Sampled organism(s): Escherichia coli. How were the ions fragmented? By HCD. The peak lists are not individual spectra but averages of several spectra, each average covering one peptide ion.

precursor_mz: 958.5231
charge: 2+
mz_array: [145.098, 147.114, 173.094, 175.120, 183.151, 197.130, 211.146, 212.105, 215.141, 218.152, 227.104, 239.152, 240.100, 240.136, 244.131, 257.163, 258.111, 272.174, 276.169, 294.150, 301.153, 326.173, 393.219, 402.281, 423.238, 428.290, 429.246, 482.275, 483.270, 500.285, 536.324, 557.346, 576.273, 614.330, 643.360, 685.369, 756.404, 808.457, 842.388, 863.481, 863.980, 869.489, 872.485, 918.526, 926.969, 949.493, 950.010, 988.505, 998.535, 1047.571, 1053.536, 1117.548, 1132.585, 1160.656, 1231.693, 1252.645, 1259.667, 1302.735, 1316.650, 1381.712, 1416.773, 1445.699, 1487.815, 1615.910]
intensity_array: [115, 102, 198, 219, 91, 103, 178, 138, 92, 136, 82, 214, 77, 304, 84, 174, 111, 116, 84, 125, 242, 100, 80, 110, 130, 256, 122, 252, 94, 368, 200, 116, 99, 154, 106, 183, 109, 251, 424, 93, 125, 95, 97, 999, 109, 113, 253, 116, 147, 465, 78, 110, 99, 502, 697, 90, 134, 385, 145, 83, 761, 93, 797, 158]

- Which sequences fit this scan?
  TAQKANAALEPWVLFTR, probability 99%

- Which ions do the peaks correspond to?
  a2 145.098, b2 173.094, y1 175.120, int. EP 227.104, int. QK 257.163, y2 276.169, b3 301.153, y3 423.238, b4 429.246, b5-H2O 482.275, b5 500.285, y4 536.324, b6 614.330, y11-NH3++ 643.360, b7 685.369, b8 756.404, y14++ 808.457, y15-H2O++ 863.481, y15-NH3++ 863.980, b9 869.489, y15++ 872.485, y7 918.526, precursor-NH3++ 950.010, b10 998.535, y8 1047.571, y9 1160.656, y10 1231.693, y11 1302.735, y12 1416.773, y13 1487.815, y14 1615.910

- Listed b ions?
  b2, b3, b4, b5, b6, b7, b8, b9 and b10.